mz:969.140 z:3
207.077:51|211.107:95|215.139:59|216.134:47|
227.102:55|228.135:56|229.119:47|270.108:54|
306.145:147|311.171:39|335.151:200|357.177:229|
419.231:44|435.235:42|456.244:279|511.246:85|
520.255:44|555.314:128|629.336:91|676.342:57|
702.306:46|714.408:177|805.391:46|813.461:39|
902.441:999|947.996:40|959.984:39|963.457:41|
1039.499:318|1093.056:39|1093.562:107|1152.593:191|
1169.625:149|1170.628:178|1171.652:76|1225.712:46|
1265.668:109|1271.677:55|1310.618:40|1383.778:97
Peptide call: EASFDGISKFEVN[Deamidated]NTILHPEIVEC[Carbamidomethyl]R 0.50; else EASFDGISKFEVNN[Deamidated]TILHPEIVEC[Carbamidomethyl]R 0.35
The fragments leave the site open.
Protein match: Xaa-Pro dipeptidase (PEPD, P12955) | Location: 160-184
Interpreted peaks (best match):
207.077:51 unknown|211.107:95 internal EV-H2O|215.139:59 internal TI|216.134:47 internal SK|
227.102:55 internal PE|228.135:56 unknown|229.119:47 internal EV|270.108:54 b3-H2O|
306.145:147 internal ASF|311.171:39 unknown|335.151:200 y2|357.177:229 unknown|
419.231:44 unknown|435.235:42 unknown|456.244:279 unknown|511.246:85 y8-H2O²⁺|
520.255:44 y8²⁺|555.314:128 unknown|629.336:91 unknown|676.342:57 y5|
702.306:46 b7-H2O|714.408:177 unknown|805.391:46 y6|813.461:39 unknown|
902.441:999 y7|947.996:40 unknown|959.984:39 unknown|963.457:41 parent-NH3³⁺|
1039.499:318 y8|1093.056:39 unknown|1093.562:107 y18²⁺|1152.593:191 y9|
1169.625:149 unknown|1170.628:178 unknown|1171.652:76 unknown|1225.712:46 unknown|
1265.668:109 y10|1271.677:55 unknown|1310.618:40 b12|1383.778:97 unknown

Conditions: The analysed material came from Homo sapiens. Sample conditions: material: lung tissue; clinical group: lung squamous cell carcinoma tumor; method: label-free LC-MS/MS, Q Exactive, basic reversed-phase fractionation; fraction: bRPLC fraction 12. Proteolysis: trypsin. Fragmentation used: HCD.